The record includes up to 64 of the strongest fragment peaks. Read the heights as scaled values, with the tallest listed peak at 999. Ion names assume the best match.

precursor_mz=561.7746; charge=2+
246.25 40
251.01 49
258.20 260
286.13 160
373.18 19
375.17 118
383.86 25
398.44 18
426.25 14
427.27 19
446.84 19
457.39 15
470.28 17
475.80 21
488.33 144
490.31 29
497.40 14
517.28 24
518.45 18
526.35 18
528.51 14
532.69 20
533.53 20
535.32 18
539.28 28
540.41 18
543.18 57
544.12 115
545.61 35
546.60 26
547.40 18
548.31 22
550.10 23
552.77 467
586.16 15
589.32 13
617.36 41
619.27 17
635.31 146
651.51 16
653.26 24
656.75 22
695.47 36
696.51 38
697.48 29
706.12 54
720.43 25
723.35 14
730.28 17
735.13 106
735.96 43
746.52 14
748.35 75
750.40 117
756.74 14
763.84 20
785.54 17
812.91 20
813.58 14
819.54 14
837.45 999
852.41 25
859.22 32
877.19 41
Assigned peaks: {"246.25": "y2 +AR", "375.17": "y3 +E", "488.33": "y4 +I", "750.40": "y6 +DF", "837.45": "y7 +S", "475.80": "y8 2+ +L", "286.13": "b2 +[Carbamidomethyl]-DL", "748.35": "b6", "258.20": "a2", "635.31": "b5 or y5", "552.77": "p-H2O 2+"}
Match: [Carbamidomethyl]-DLSDFIEAR
Match probability: 70%
Also possible: D[Carbamidomethyl]LSDFIEAR (confidence 20%)
Source protein: Cell division protein FtsA (ftsA, P63764) | Measured neutral mass: 1121.535 Da

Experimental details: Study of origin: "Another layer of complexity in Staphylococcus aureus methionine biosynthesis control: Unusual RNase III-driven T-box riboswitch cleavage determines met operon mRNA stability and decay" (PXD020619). The sample was prepared from Staphylococcus aureus subsp. aureus str. Newman. Experimental condition: strain: Newman; material: cells; medium: chemically defined medium without methionine; treatment: methionine addition after methionine deprivation; dose: 10 mM methionine; time: 240 min after methionine addition; method: Orbitrap Elite, label-free. Proteins were subjected to digestion with trypsin. Precursor fragmentation: CID. Low-resolution MS/MS; allow 0.5 m/z on fragment masses.